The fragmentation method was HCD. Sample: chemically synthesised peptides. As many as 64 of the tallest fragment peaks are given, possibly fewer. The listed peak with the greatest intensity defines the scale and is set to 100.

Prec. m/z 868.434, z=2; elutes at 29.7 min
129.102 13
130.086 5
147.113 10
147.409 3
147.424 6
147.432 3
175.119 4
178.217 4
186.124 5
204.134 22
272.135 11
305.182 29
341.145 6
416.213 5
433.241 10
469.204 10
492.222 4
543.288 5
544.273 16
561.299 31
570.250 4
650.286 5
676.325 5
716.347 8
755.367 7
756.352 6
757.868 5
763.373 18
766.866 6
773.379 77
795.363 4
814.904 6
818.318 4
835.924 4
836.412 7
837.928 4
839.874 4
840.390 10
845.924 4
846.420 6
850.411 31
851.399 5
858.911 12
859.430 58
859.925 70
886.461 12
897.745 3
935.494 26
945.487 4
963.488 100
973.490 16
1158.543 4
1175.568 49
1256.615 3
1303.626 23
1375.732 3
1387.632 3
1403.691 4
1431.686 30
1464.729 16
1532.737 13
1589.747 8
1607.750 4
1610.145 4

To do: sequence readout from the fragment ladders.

The precursor has m/z 868.434 and charge 2+, which gives a neutral mass of 1734.853 Da.

The y-ion series, read from the C-terminus, with a start of 19.018 (water plus a proton):
y1 147.113: +128.095 = K
y2 204.134: +57.021 = G
y3 305.182: +101.048 = T
y4 433.241: +128.059 = Q
y5 561.299: +128.058 = Q
y6 676.325: +115.026 = D
y7 773.379: +97.054 = P
y8 886.461: +113.082 = L/I
y9 973.490: +87.029 = S
y? 1464.729: +491.239 = unidentified residues
What remains between the final y ion and the whole peptide (MH+)? 271.13 = possibly D + R (order not shown)

For the b series, read from the N-terminus and start from a proton (1.007):
b2 272.135: +271.128 = possibly D + R (order not shown)
b4 492.222: +220.087 = possibly G + Y (order not shown)
b6 650.286: +158.064 = possibly A + S, or G + T (order not shown)
b7 763.373: +113.087 = L/I
b8 850.411: +87.038 = S
b9 963.488: +113.077 = L/I
b11 1175.568: +212.080 = possibly D + P (order not shown)
b12 1303.626: +128.058 = Q
b13 1431.686: +128.060 = Q
b14 1532.737: +101.051 = T
b15 1589.747: +57.010 = G
Last b ion to whole peptide (MH+, less water): 128.10 = K

Partial sequence: {271.128}{220.087}{158.064}LSLPDQQTGK. Each L may be isoleucine.

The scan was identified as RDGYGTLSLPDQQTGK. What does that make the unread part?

271.128 Da is RD, whose residues add up to 271.128.
220.087 Da is GY, whose residues add up to 220.085.
158.064 Da is GT, whose residues add up to 158.069.
Peptide mass: 1734.854 Da (calculated).

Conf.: 0.99
Annotated peaks:
y(1): 147.113
y(2): 204.134
y(3): 305.182
y(4): 433.241
y(5): 561.299
y(6): 676.325
y(7): 773.379
y(8): 886.461
y(9): 973.490
y(14): 1464.729
b(2): 272.135
b(4): 492.222
b(6): 650.286
b(7): 763.373
b(8): 850.411
b(9): 963.488
b(11): 1175.568
b(12): 1303.626
b(13): 1431.686
b(13) 2+: 716.347
b(14): 1532.737
b(14) 2+: 766.866
b(15): 1589.747
y(1)-H2O: 129.102
y(1)-NH3: 130.086
y(2)-H2O: 186.124
y(4)-NH3: 416.213
y(5)-H2O: 543.288
y(5)-NH3: 544.273
y(7)-H2O: 755.367
y(7)-NH3: 756.352
b(9)-H2O: 945.487
b(11)-NH3: 1158.543
b(14)-H2O 2+: 757.868
a(9): 935.494
a(13): 1403.691
precursor-H2O 2+: 859.430
precursor-NH3 2+: 859.925
PDQ internal: 341.145
PDQQ internal: 469.204
PDQQT internal: 570.250